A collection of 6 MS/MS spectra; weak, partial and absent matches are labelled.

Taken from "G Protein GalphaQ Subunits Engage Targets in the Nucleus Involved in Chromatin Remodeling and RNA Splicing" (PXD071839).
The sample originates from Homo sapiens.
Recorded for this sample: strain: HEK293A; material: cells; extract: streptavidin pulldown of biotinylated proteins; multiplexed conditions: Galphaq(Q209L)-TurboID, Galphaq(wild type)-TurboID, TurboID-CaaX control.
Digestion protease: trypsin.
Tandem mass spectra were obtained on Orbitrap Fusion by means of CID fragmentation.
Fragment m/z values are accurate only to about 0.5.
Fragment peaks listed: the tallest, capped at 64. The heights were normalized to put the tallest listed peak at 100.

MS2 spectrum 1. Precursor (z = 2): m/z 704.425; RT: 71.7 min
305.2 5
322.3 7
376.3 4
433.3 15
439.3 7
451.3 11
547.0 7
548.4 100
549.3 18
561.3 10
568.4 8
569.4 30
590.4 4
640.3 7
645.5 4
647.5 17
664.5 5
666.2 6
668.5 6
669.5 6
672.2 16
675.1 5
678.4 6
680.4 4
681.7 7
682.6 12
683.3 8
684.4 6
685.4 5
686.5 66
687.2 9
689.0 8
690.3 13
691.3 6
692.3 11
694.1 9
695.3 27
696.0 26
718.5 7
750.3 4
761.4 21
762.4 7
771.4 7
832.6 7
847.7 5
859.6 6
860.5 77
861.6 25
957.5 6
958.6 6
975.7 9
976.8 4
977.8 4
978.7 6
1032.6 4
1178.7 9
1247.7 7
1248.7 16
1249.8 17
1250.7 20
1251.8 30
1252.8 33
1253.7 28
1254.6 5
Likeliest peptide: (tmtpro)-QQEAVPK(tmtpro) 99%
Molecular formula: C50[13C]14H108N12[15N]4O18
Share of listed intensity explained: 44%
Source protein: DEP domain-containing protein 7 (DEPDC7, Q96QD5)
Order not fixed by the main ion series: none
Assignments: 433.3 (b1) | 451.3 (y1) | 548.4 (y2) | 549.3 (y2 M+1) | 561.3 (b2) | 647.5 (y3) | 690.3 (b3) | 691.3 (b3 M+1) | 695.3 (prec-H2O(2+)) | 718.5 (y4) | 761.4 (b4) | 762.4 (b4 M+1) | 832.6 (a5) | 847.7 (y5) | 860.5 (b5) | 861.6 (b5 M+1) | 957.5 (b6) | 958.6 (y6-NH3) | 975.7 (y6) | 976.8 (y6 M+1)

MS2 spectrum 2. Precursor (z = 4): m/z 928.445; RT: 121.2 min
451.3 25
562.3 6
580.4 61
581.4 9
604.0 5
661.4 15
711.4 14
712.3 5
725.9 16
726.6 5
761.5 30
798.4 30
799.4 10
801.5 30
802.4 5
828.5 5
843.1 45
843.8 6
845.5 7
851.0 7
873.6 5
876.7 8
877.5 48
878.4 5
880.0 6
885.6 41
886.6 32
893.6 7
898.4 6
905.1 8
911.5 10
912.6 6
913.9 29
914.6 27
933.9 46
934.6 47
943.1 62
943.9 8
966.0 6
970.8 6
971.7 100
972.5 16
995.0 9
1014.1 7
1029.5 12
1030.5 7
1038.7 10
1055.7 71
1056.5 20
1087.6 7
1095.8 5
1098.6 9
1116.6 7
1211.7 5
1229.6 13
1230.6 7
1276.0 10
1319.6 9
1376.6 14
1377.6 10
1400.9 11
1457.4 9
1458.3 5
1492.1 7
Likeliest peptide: (tmtpro)-NSMHVDM(ox)ADEAYSIGPAPSQQSYLSMEK(tmtpro) 60%; (tmtpro)-NSM(ox)HVDMADEAYSIGPAPSQQSYLSMEK(tmtpro) 35%
These differ only in where the modification sits.
Source protein: Methylcrotonoyl-CoA carboxylase subunit alpha, mitochondrial (MCCC1, Q96RQ3)
Assignments under the best match: 451.3 (y1) | 562.3 (y2-H2O) | 580.4 (y2) | 581.4 (y2 M+1) | 604.0 (b8(2+)) | 661.4 (b9(2+)) | 711.4 (y3) | 712.3 (y3 M+1) | 725.9 (b10(2+)) | 761.5 (b11(2+)) | 798.4 (y4) | 799.4 (y4 M+1) | 801.5 (y11(2+)) | 843.1 (b12(2+)) | 845.5 (a5) | 873.6 (b5) | 885.6 (y13(2+)) | 893.6 (y5-H2O) | 905.1 (y14-H2O(2+)) | 911.5 (y5) | 912.6 (y5 M+1) | 913.9 (y14(2+)) | 933.9 (b14-H2O(2+)) | 943.1 (b14(2+)) | 970.8 (y15(2+)) | 971.7 (b15(2+)) | 1014.1 (y16(2+)) | 1055.7 (b17(2+)) | 1211.7 (b20(2+)) | 1276.0 (b21(2+)) | 1319.6 (b22(2+)) | 1400.9 (b23(2+)) | 1457.4 (b24(2+))

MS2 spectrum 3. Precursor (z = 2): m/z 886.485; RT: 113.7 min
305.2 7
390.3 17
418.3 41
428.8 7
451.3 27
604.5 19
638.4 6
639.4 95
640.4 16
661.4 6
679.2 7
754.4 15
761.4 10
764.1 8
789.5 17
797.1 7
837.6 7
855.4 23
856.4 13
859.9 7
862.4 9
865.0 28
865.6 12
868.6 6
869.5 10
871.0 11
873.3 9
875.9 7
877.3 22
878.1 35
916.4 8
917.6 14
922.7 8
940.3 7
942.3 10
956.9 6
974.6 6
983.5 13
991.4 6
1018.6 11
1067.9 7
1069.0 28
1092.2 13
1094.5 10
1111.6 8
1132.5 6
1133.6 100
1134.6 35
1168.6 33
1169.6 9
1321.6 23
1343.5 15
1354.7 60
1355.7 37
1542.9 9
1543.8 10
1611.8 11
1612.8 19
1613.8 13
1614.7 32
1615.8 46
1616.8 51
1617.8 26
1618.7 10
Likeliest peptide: (tmtpro)-IWGQQTDGMK(tmtpro) 99%
Molecular formula: C66[13C]14H128N16[15N]4O22S
Share of listed intensity explained: 57%
Source protein: A-kinase anchor protein 9 (AKAP9, Q99996)
Order not fixed by the main ion series: G8-M9
Assignments: 390.3 (a1) | 418.3 (b1) | 451.3 (y1) | 604.5 (b2) | 639.4 (y3) | 640.4 (y3 M+1) | 661.4 (b3) | 754.4 (y4) | 761.4 (a4) | 789.5 (b4) | 837.6 (y5-H2O) | 855.4 (y5) | 856.4 (y5 M+1) | 877.3 (prec-H2O(2+)) | 917.6 (b5) | 983.5 (y6) | 1018.6 (b6) | 1094.5 (y7-NH3) | 1111.6 (y7) | 1133.6 (b7) | 1134.6 (b7 M+1) | 1168.6 (y8) | 1169.6 (y8 M+1) | 1321.6 (b9) | 1354.7 (y9) | 1355.7 (y9 M+1)

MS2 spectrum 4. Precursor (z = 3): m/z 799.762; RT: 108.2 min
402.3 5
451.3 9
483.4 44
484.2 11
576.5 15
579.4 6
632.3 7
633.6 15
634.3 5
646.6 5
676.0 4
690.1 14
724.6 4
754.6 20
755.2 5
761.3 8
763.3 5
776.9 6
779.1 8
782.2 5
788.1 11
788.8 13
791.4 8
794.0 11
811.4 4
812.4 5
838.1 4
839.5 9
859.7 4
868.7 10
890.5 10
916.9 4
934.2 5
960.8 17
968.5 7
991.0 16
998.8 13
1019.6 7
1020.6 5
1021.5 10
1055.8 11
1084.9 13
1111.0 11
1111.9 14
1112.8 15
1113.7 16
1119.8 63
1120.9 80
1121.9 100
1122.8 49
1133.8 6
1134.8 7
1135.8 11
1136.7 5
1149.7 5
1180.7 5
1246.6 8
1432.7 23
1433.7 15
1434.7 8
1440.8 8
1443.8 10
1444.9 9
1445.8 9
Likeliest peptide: (tmtpro)-LK(tmtpro)DGENLENNMENLR 99%
Molecular formula: C88[13C]14H171N25[15N]4O34S
Share of listed intensity explained: 31%
Source protein: Ras GTPase-activating protein 3 (RASA3, Q14644)
Order not fixed by the main ion series: K2-D3, G4-E5
Assignments: 402.3 (y3) | 483.4 (b3(2+)) | 576.5 (b5(2+)) | 633.6 (b6(2+)) | 690.1 (b7(2+)) | 754.6 (b8(2+)) | 794.0 (prec-H2O(3+)) | 811.4 (b9(2+)) | 868.7 (b10(2+)) | 890.5 (y7) | 934.2 (b11(2+)) | 991.0 (y14(2+)) | 998.8 (b12(2+)) | 1019.6 (y8) | 1020.6 (y8 M+1) | 1055.8 (b13(2+)) | 1111.9 (b14(2+)) | 1133.8 (b5-H2O) | 1246.6 (y10) | 1432.7 (y12) | 1433.7 (y12 M+1)

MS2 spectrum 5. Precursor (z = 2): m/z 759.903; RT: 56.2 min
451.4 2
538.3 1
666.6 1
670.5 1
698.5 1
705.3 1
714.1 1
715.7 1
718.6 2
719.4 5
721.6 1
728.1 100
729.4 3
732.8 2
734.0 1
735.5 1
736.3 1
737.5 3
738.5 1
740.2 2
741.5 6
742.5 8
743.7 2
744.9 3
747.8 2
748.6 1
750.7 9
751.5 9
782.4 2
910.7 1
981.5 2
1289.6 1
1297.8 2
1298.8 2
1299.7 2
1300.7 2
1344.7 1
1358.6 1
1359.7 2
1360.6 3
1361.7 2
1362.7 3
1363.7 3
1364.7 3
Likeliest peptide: (tmtpro)-NM(ox)SEAQSK(tmtpro) 90%
Molecular formula: C50[13C]14H109N13[15N]4O22S
Share of listed intensity explained: 9%
Source protein: Centrosomal protein of 290 kDa (CEP290, O15078)
Order not fixed by the main ion series: N1-E4, A5-K8
Assignments: 719.4 (y4-H2O) | 737.5 (y4) | 738.5 (y4 M+1) | 750.7 (prec-H2O(2+))

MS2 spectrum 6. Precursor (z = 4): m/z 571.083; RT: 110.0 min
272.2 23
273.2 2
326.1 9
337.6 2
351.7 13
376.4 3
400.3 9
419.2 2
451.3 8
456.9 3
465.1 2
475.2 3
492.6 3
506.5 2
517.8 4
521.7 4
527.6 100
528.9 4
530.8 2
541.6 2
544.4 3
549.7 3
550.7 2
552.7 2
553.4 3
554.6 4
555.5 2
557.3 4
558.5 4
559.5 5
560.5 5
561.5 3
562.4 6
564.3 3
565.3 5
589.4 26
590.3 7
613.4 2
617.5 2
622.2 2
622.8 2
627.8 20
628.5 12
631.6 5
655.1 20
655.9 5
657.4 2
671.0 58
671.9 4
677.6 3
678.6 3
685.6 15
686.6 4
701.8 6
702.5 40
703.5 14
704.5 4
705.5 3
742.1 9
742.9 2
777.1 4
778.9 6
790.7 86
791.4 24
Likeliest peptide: (tmtpro)-AVNIPLDPLPGHPLRDPR 99%
Molecular formula: C97[13C]7H170N28[15N]2O27
Share of listed intensity explained: 66%
Source protein: Zinc finger CCCH domain-containing protein 4 (ZC3H4, Q9UPT8)
Order not fixed by the main ion series: P8-D16, P17-R18
Assignments: 272.2 (y2) | 351.7 (b4(2+)) | 376.4 (b1) | 400.3 (b5(2+)) | 475.2 (b2) | 527.6 (y14(3+)) | 589.4 (b3) | 590.3 (b3 M+1) | 627.8 (y11(2+)) | 671.0 (b16(3+)) | 685.6 (y12(2+)) | 702.5 (b4) | 703.5 (b4 M+1) | 742.1 (y13(2+)) | 790.7 (y14(2+))